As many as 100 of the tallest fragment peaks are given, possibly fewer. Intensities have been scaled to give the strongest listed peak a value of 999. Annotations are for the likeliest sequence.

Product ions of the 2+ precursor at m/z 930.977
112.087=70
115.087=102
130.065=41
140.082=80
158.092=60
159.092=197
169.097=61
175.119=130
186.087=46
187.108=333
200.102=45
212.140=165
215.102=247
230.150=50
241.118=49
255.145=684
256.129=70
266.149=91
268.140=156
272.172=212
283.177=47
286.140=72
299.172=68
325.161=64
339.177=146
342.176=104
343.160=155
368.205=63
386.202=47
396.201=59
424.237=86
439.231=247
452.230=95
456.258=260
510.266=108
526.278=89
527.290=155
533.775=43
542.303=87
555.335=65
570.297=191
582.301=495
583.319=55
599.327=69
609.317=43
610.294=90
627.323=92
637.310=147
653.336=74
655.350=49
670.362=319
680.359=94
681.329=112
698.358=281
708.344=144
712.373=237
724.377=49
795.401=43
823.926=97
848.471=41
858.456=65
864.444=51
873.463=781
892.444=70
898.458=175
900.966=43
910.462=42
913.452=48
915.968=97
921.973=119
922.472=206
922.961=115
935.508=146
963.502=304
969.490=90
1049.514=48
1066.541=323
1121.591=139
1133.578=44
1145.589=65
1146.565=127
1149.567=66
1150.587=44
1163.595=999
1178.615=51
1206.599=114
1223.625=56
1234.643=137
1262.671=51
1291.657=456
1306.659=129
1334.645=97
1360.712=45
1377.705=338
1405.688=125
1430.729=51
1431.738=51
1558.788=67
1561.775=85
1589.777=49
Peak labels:
  175.119 y1 +R
  272.172 y2 +P
  456.258 y4 +PS
  527.290 y5 +A
  655.350 y6 +Q
  712.373 y7 +G
  898.458 y8 +W
  969.490 y9 +A
  1066.541 y10 +P
  533.775 y10^2
  1163.595 y11 +P
  582.301 y11^2
  1234.643 y12 +A
  1291.657 y13 +G
  724.377 y14^2 +R
  823.926 y17^2 +AGA
  873.463 y18^2 +V
  215.102 b2 +DV
  286.140 b3 +A
  343.160 b4 +G
  570.297 b6 +AR
  627.323 b7 +G
  698.358 b8 +A
  795.401 b9 +P
  963.502 b11 +PA
  1149.567 b12 +W
  1206.599 b13 +G
  1334.645 b14 +Q
  1405.688 b15 +A
  1589.777 b17 +PS
  158.092 y1-NH3
  255.145 y2-NH3
  342.176 y3-NH3
  439.231 y4-NH3
  510.266 y5-NH3
  1049.514 y10-NH3
  1145.589 y11-H2O
  1146.565 y11-NH3
  1430.729 y14-NH3
  1558.788 y16-NH3
  609.317 b7-H2O
  610.294 b7-NH3
  681.329 b8-NH3
  187.108 a2
  542.303 a6
  599.327 a7
  670.362 a8
  935.508 a11
  1121.591 a12
  1306.659 a14
  1377.705 a15
  921.973 parent-H2O^2
  922.472 parent-NH3^2
  169.097 internal-AP
  186.087 internal-GQ
  200.102 internal-QA
  256.129 internal-APS
  266.149 internal-APP
  299.172 internal-VAGA
  452.230 internal-PPAW
  637.310 internal-PPAWGQ
  112.087 Imm-R-NH3
  159.092 Imm-W
  1431.738 y14-NH3 M+1
Suggested sequence: DVAGARGAPPAWGQAPSPR 99%
Modifications: none; Elemental formula: C81H125N27O24; Theoretical neutral mass: 1859.9391 Da; Cleavages seen: 17 of 18; Measured neutral mass: 1859.939 Da

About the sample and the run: The peptide ions were fragmented by HCD. Material: synthetic peptides.